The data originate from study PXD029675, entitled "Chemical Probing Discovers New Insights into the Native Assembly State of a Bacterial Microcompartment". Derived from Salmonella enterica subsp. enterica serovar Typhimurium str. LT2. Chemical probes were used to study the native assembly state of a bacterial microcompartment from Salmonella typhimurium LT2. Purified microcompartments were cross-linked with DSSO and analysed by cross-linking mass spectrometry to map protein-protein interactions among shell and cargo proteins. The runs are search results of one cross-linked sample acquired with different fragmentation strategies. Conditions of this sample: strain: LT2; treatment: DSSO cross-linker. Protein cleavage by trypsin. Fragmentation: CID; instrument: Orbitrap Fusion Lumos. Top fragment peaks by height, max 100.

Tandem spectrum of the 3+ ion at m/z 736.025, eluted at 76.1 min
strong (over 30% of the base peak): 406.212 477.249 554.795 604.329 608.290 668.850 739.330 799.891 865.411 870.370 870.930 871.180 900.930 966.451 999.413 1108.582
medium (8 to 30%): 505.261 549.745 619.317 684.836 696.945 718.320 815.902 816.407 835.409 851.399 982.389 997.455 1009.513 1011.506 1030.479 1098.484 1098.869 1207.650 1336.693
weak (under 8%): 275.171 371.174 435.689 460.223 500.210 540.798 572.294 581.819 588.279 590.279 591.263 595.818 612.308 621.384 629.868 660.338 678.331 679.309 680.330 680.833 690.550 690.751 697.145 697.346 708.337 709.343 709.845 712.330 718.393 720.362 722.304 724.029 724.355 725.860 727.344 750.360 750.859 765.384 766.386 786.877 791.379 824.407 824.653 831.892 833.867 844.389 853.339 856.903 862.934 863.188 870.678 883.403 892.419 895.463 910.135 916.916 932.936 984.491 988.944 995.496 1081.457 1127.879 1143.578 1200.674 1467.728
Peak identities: 275.171 is y(2) +QK, 406.212 is y(3) +M, 477.249 is y(4) +A, 608.290 is y(5) +M, 739.330 is y(6) +M, 870.370 is y(7) +M, 435.689 is y(7)++, 999.413 is y(8) +E, 500.210 is y(8)++, 1098.484 is y(9) +V, 549.745 is y(9)++, 833.867 is y(14)++, 883.403 is y(15)++ +V, 932.936 is y(16)++ +V, 997.455 is y(17)++ +E, 895.463 is b(8), 1009.513 is b(9) +N, 505.261 is b(9)++, 1108.582 is b(10) +V, 554.795 is b(10)++, 1207.650 is b(11) +V, 604.329 is b(11)++, 1336.693 is b(12) +E, 668.850 is b(12)++, 1467.728 is b(13) +M, 799.891 is b(14)++ +M, 865.411 is b(15)++ +M, 900.930 is b(16)++ +A, 966.451 is b(17)++ +M, 1030.479 is b(18)++ +Q, 460.223 is y(4)-NH3, 591.263 is y(5)-NH3, 722.304 is y(6)-NH3, 853.339 is y(7)-NH3, 982.389 is y(8)-NH3, 1081.457 is y(9)-NH3, 590.279 is y(10)-H2O++, 988.944 is y(17)-NH3++, 595.818 is b(11)-NH3++, 660.338 is b(12)-NH3++, 725.860 is b(13)-NH3++, 791.379 is b(14)-NH3++, 856.903 is b(15)-NH3++, 892.419 is b(16)-NH3++
Top candidate: IVEVVSHMNVVEMMMAMQK
Confidence: confident
Not ruled out: none
PTMs: none
Elemental formula: C93H160N24O27S5
Explained intensity: 73%
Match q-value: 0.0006
Measured neutral mass: 2205.053 Da